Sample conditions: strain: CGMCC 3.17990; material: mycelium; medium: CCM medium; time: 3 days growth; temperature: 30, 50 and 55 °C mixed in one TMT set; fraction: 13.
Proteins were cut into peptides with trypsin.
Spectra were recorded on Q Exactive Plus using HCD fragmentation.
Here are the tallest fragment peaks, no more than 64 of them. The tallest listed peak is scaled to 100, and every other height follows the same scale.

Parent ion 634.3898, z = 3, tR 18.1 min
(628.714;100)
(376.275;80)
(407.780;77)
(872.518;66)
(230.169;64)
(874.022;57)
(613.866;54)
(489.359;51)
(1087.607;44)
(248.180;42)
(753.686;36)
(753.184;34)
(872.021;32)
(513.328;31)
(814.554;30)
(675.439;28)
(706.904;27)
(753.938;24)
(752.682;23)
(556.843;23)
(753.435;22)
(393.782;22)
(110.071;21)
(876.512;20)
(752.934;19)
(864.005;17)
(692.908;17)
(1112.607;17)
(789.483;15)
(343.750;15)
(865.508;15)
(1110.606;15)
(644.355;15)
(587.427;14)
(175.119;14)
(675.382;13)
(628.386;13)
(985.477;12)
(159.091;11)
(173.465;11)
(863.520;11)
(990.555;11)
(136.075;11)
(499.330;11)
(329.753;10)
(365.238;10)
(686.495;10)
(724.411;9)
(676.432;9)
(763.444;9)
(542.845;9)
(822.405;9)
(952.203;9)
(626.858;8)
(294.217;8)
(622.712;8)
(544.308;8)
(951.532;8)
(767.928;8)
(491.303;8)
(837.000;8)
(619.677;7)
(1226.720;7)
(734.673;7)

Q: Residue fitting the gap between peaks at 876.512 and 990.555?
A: Between the peaks lies a gap of 114.043, matching asparagine (N), for which the residue mass is 114.043.

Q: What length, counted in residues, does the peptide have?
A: Length: 10 residues.

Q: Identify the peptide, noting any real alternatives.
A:
* [+229.1629]-K[+229.1629]VQPNSNWIK[+229.1629] (confident)

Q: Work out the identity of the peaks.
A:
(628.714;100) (parent-NH3 3+)
(376.275;80) (y1)
(407.780;77) (b3 2+)
(872.518;66) (unassigned)
(230.169;64) (intact tag)
(874.022;57) (unassigned)
(613.866;54) (b7 2+)
(489.359;51) (y2)
(1087.607;44) (y7)
(248.180;42) (unassigned)
(753.686;36) (unassigned)
(753.184;34) (unassigned)
(872.021;32) (unassigned)
(513.328;31) (b5 2+)
(814.554;30) (b3)
(675.439;28) (y3)
(706.904;27) (b8 2+)
(753.938;24) (unassigned)
(752.682;23) (unassigned)
(556.843;23) (b6 2+)
(753.435;22) (unassigned)
(393.782;22) (unassigned)
(110.071;21) (unassigned)
(876.512;20) (y5)
(752.934;19) (unassigned)
(864.005;17) (unassigned)
(692.908;17) (unassigned)
(1112.607;17) (unassigned)
(789.483;15) (y4)
(343.750;15) (b2 2+)
(865.508;15) (unassigned)
(1110.606;15) (unassigned)
(644.355;15) (unassigned)
(587.427;14) (b1)
(175.119;14) (unassigned)
(675.382;13) (unassigned)
(628.386;13) (parent-H2O 3+)
(985.477;12) (unassigned)
(159.091;11) (W immonium)
(173.465;11) (unassigned)
(863.520;11) (unassigned)
(990.555;11) (y6)
(136.075;11) (unassigned)
(499.330;11) (unassigned)
(329.753;10) (unassigned)
(365.238;10) (unassigned)
(686.495;10) (b2)
(724.411;9) (unassigned)
(676.432;9) (unassigned)
(763.444;9) (b9 2+)
(542.845;9) (unassigned)
(822.405;9) (unassigned)
(952.203;9) (unassigned)
(626.858;8) (unassigned)
(294.217;8) (b1 2+)
(622.712;8) (unassigned)
(544.308;8) (y7 2+)
(951.532;8) (unassigned)
(767.928;8) (unassigned)
(491.303;8) (unassigned)
(837.000;8) (unassigned)
(619.677;7) (unassigned)
(1226.720;7) (b7)
(734.673;7) (unassigned)

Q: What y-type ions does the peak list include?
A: y1, y2, y3, y4, y5, y6 and y7.

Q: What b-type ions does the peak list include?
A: b1, b2, b3, b5, b6, b7, b8 and b9.

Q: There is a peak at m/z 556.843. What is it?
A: At m/z 556.843 the ion is b6 2+, which denotes the first 6 residues (KVQPNS), charge 2+.

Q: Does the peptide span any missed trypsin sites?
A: 1 left uncut: after K1.